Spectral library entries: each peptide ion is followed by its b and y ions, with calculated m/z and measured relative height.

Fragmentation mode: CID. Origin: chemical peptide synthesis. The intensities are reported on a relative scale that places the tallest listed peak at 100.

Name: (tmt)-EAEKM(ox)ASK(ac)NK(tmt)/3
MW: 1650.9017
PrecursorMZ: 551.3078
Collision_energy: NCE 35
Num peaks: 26
188.642 1 y1++
330.716 19 y3++
344.197 2 b4++
359.213 2 b1
374.232 24 y4++
376.276 44 y1
409.750 15 y5++
417.715 5 b5++
430.250 3 b2
453.234 22 b6++
483.268 11 y6++
490.319 100 y2
496.750 16 b7++
559.292 3 b3
581.802 19 b8++
611.837 1 y8++
638.824 11 b9++
647.355 1 y9++
660.424 42 y3
687.387 13 b4
747.456 44 y4
818.493 14 y5
834.423 4 b5
905.460 5 b6
965.529 1 y6
992.492 4 b7

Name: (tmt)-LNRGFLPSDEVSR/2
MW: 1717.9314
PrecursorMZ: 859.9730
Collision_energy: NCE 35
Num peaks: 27
343.254 4 b1
361.219 12 y3
457.297 5 b2
490.262 74 y4
514.316 1 b7++
605.289 3 y5
613.398 10 b3
615.346 31 b9++
631.828 2 y11++
670.420 3 b4
679.867 16 b10++
688.849 4 y12++
692.321 1 y6
729.401 11 b11++
772.917 14 b12++
789.374 15 y7
817.488 8 b5
902.458 11 y8
930.572 12 b6
1027.625 1 b7
1049.526 4 y9
1106.548 24 y10
1114.657 2 b8
1229.684 100 b9
1358.727 13 b10
1457.795 4 b11
1544.827 10 b12

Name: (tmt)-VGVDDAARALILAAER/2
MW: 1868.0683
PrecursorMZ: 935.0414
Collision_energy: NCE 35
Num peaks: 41
329.239 9 b1
375.199 2 y3
386.260 10 b2
428.766 2 y8++
446.236 4 y4
485.328 10 b3
507.283 2 b8++
542.801 3 b9++
559.320 7 y5
577.854 48 y11++
599.343 12 b10++
600.355 83 b4
635.367 73 y12++
655.885 7 b11++
672.404 7 y6
692.881 6 y13++
712.427 14 b12++
715.382 100 b5
742.415 3 y14++
747.946 14 b13++
770.926 8 y15++
783.464 12 b14++
785.488 10 y7
786.419 9 b6
847.986 32 b15++
856.525 67 y8
857.457 43 b7
1012.626 2 y9
1013.558 8 b8
1083.663 2 y10
1084.595 4 b9
1154.700 67 y11
1197.679 4 b10
1269.727 42 y12
1310.763 6 b11
1384.754 3 y13
1423.847 5 b12
1494.884 4 b13
1540.844 2 y15
1565.921 4 b14
1694.964 32 b15

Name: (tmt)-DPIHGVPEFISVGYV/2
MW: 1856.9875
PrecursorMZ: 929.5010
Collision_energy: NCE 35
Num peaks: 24
345.197 10 b1
473.271 1 b7++
524.271 3 y5
537.793 6 b8++
555.334 7 b3
611.327 18 b9++
637.356 1 y6
667.869 37 b10++
692.393 13 b4
711.385 18 b11++
749.414 12 b5
760.919 6 b12++
784.424 2 y7
789.430 74 b13++
848.483 100 b6
870.962 36 b14++
1010.519 24 y9
1074.578 6 b8
1166.609 2 y11
1221.646 6 b9
1303.668 3 y12
1334.731 14 b10
1421.763 1 b11
1513.805 7 y14

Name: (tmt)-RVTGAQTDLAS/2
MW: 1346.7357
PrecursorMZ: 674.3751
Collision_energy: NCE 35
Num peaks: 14
357.727 1 b5++
386.271 2 b1
421.756 3 b6++
472.280 2 b7++
485.340 1 b2
529.793 65 b8++
586.387 58 b3
621.854 100 b10++
643.409 3 b4
714.446 3 b5
842.505 5 b6
943.552 2 b7
1058.579 7 b8
1171.663 3 b9

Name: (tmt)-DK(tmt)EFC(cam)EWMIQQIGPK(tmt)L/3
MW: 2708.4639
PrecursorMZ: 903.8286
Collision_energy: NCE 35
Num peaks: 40
345.197 9 b1
378.763 2 y5++
416.252 3 b3++
489.360 3 y2
489.787 2 b4++
506.821 1 y7++
569.802 2 b5++
586.413 24 y3
628.884 2 y9++
634.323 19 b6++
643.434 83 y4
702.455 3 b2
721.923 2 y10++
727.363 33 b7++
756.518 33 y5
786.445 2 y11++
792.883 70 b8++
831.498 4 b3
849.425 59 b9++
866.460 11 y12++
884.577 18 y6
913.455 29 b10++
977.484 100 b11++
978.566 21 b4
1004.515 1 y14++
1012.635 18 y7
1034.026 91 b12++
1062.536 43 b13++
1111.063 1 b14++
1125.719 8 y8
1138.597 2 b5
1183.144 3 y15++
1256.760 4 y9
1267.639 3 b6
1289.692 4 b15++
1442.839 1 y10
1453.719 4 b7
1584.759 3 b8
1697.843 5 b9
1825.902 1 b10

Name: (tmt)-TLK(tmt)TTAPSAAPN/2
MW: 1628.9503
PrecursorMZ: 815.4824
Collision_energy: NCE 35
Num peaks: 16
301.151 1 y3
537.850 8 b6++
556.273 5 y6
586.376 3 b7++
627.310 1 y7
629.892 11 b8++
650.377 7 y11++
665.411 36 b9++
700.929 100 b10++
728.357 3 y8
749.456 5 b11++
1003.655 2 b5
1074.692 14 b6
1258.777 2 b8
1329.814 2 b9
1400.851 8 b10

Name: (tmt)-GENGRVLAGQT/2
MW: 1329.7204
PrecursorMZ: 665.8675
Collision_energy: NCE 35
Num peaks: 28
248.124 13 y2
287.192 5 b1
305.146 3 y3
372.204 13 b5++
372.722 26 y7++
376.183 5 y4
401.233 2 y8++
416.234 14 b2
421.738 3 b6++
458.254 5 y9++
478.280 11 b7++
513.798 17 b8++
522.775 3 y10++
530.277 10 b3
542.309 30 b9++
587.299 30 b4
588.335 53 y6
606.338 100 b10++
743.400 4 b5
744.436 5 y7
801.458 3 y8
842.468 7 b6
915.501 15 y9
955.552 2 b7
1026.589 5 b8
1044.543 3 y10
1083.611 4 b9
1211.669 1 b10

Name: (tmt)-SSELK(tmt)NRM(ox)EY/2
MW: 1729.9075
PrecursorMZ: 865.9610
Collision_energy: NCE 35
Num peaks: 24
311.124 1 y2
317.202 3 b1
404.234 5 b2
458.159 3 y3
502.313 3 b5++
533.277 22 b3
559.335 2 b6++
599.826 10 y7++
614.260 11 y4
637.385 24 b7++
646.361 5 b4
664.348 12 y8++
707.864 6 y9++
710.903 9 b8++
728.303 8 y5
775.424 100 b9++
1003.619 9 b5
1085.561 5 y6
1117.662 5 b6
1198.645 15 y7
1273.763 3 b7
1327.688 2 y8
1414.720 2 y9
1420.798 2 b8

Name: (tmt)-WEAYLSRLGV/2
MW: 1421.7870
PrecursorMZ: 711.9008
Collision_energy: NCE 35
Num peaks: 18
288.192 4 y3
416.250 27 b1
444.293 6 y4
504.280 1 y9++
531.325 17 y5
545.292 68 b2
568.309 100 b7++
616.329 42 b3
624.851 15 b8++
644.409 24 y6
653.361 53 b9++
779.393 60 b4
807.472 27 y7
878.509 77 y8
892.477 48 b5
979.509 13 b6
1007.552 59 y9
1248.694 6 b8

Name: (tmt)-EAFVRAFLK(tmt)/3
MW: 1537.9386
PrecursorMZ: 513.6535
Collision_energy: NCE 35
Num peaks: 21
188.642 3 y1++
245.184 1 y2++
318.718 1 y3++
359.213 21 b1
376.276 89 y1
416.748 100 b5++
430.250 27 b2
432.287 7 y5++
452.266 9 b6++
481.821 5 y6++
489.360 75 y2
525.800 19 b7++
555.355 7 y7++
577.318 61 b3
582.342 18 b8++
590.874 50 y8++
636.428 47 y3
676.387 31 b4
707.465 79 y4
1050.593 2 b7
1163.677 1 b8

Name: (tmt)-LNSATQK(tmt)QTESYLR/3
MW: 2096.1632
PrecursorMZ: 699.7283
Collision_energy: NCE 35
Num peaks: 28
288.203 2 y2
343.254 14 b1
451.266 4 y3
457.297 11 b2
538.298 52 y4
544.329 11 b3
601.369 35 b7++
615.366 16 b4
627.356 13 y8++
665.398 41 b8++
667.341 12 y5
691.385 5 y9++
715.922 12 b9++
716.414 19 b5
741.909 7 y10++
768.389 16 y6
777.428 16 y11++
780.443 100 b10++
820.944 12 y12++
823.959 54 b11++
844.473 8 b6
877.965 74 y13++
896.447 48 y7
905.491 58 b12++
962.033 86 b13++
1201.730 1 b7
1253.705 2 y8
1482.811 1 y10